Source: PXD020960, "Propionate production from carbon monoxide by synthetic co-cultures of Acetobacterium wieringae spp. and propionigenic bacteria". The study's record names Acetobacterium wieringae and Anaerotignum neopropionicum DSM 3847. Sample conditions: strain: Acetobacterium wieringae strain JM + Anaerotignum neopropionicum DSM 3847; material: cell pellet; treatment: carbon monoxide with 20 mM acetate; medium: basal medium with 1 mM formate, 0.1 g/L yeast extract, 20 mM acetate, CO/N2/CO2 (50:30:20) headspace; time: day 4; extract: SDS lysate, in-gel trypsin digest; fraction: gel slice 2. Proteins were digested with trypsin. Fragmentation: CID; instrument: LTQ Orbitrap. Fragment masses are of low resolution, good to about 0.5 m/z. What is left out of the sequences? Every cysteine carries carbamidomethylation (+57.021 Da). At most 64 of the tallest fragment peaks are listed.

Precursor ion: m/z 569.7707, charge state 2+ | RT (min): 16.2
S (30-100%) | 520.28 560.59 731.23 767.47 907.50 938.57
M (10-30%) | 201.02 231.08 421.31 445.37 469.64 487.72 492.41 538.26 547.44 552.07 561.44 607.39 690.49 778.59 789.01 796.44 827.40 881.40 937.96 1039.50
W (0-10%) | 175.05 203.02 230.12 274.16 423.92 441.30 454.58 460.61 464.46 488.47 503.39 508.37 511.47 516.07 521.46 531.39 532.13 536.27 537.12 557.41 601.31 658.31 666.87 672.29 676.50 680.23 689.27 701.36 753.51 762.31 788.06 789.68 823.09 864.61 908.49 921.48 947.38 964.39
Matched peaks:
- y(1) +R, 175.05
- y(2) +V, 274.16
- y(3) +F, 421.31
- y(4) +A, 492.41
- y(5) +D, 607.39
- y(6) +C, 767.47
- y(7) +N, 881.40
- y(7)(2+), 441.30
- y(8) +G, 938.57
- y(9) +T, 1039.50
- y(9)(2+), 520.28
- b(2) +VT, 201.02
- b(5) +GNC, 532.13
- b(9), 964.39
- y(8)-NH3, 921.48
- b(7)-NH3, 701.36
- b(9)-NH3, 947.38
- a(3), 230.12
- parent-H2O(2+), 560.59
Candidate: VTGNCDAFVR, confident, 99%
Mass error: +2.8 ppm | Precursor neutral mass: 1137.527 Da | Order taken from the database: none